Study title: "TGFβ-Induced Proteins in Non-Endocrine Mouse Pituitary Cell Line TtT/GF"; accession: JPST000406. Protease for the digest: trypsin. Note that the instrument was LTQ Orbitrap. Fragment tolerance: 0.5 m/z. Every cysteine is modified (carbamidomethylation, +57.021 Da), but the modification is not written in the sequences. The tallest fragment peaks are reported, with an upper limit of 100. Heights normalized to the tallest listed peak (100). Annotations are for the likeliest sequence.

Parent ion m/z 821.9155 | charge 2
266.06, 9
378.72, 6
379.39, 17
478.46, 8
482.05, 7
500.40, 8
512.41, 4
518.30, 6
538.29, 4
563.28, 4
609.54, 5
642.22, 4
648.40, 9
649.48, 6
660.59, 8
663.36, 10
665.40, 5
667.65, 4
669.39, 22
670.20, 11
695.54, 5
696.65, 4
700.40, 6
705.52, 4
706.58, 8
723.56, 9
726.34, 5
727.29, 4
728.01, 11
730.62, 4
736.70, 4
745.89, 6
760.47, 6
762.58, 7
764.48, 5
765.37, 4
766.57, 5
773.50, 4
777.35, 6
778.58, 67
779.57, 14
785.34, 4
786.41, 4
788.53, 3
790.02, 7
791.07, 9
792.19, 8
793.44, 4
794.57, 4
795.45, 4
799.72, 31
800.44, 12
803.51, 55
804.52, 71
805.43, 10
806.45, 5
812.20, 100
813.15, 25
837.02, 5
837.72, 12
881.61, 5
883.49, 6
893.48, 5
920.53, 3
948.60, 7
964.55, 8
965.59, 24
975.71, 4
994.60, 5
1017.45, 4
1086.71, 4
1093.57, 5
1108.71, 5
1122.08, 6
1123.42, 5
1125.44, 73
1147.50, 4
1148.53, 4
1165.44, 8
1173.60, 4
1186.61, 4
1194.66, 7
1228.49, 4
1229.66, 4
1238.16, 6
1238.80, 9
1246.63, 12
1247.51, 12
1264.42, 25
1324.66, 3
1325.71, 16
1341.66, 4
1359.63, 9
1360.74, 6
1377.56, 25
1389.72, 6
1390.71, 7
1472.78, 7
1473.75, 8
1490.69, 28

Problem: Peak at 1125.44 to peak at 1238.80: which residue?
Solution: With a residue mass of 113.08, leucine or isoleucine (L/I) matches the gap of 113.36.

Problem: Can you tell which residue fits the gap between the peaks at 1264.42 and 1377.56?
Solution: The difference is 113.14, which corresponds to leucine or isoleucine (L/I), residue mass 113.08.

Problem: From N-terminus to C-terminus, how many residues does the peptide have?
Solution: It contains 14 residues.

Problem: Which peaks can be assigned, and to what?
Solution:
266.06	y2 +LK[+6.0201]
379.39	y3 +I
478.46	y4 +V
609.54	y5 +M
723.56	y6 +N
837.72	y7 +N
965.59	y8 +Q
1125.44	y9 +C
1238.80	y10 +L
1325.71	y11 +S
663.36	y11^2
728.01	y12^2 +E
518.30	b5
920.53	b8 +CQN
1165.44	b10 +NM
1264.42	b11 +V
1377.56	b12 +I
1490.69	b13 +L
705.52	y6-18
948.60	y8-17
1017.45	b9-17
1147.50	b10-18
1148.53	b10-17
1246.63	b11-18
1247.51	b11-17
1359.63	b12-18
1472.78	b13-18
1473.75	b13-17

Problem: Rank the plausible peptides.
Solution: TSESLCQNNMVILK[+6.0201]
How sure: confident, 99%
Other contenders: none in contention

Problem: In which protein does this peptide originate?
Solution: Exportin-1 (Xpo1, Q6P5F9), residues 159 to 172.